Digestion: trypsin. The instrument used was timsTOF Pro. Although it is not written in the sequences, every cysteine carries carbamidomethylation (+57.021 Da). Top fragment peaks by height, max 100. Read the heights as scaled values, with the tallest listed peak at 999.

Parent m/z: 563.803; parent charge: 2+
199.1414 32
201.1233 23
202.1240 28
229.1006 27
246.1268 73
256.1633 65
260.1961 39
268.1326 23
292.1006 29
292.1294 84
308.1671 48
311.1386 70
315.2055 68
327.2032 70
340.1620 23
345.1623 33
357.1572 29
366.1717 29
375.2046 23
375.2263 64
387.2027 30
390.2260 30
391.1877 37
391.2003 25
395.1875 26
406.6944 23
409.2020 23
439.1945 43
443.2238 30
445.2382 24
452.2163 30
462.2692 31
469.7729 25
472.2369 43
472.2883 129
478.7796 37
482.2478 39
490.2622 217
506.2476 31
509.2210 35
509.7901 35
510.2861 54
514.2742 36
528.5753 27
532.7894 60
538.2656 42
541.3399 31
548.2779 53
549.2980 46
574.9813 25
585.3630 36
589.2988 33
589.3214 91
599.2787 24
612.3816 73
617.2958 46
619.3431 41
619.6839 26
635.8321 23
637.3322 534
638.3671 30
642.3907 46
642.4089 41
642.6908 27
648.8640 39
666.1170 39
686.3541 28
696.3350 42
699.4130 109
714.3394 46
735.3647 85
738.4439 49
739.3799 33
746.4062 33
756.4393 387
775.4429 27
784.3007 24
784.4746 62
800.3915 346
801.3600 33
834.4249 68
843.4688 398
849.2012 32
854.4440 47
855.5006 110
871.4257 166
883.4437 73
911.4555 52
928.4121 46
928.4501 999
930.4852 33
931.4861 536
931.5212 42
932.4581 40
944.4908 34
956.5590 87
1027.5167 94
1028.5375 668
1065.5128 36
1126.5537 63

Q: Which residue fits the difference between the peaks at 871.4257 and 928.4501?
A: The separation is 57.0244, consistent with glycine (G) at residue mass 57.0215.

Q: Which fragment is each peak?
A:
- b2+, 199.1414
- b3+, 256.1633
- int GAY, 292.1294
- b4+, 327.2032
- y3+, 391.1877
- int GAYF, 439.1945
- a5+, 462.2692
- b5+, 490.2622
- y9++, 514.2742
- b6+, 637.3322
- y6+, 800.3915
- y7+, 871.4257
- y8+, 928.4501
- y9+, 1027.5167

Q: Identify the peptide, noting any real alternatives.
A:
1. VVGAYFVTDR, 90%

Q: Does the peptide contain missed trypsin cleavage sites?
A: Missed cleavages: none.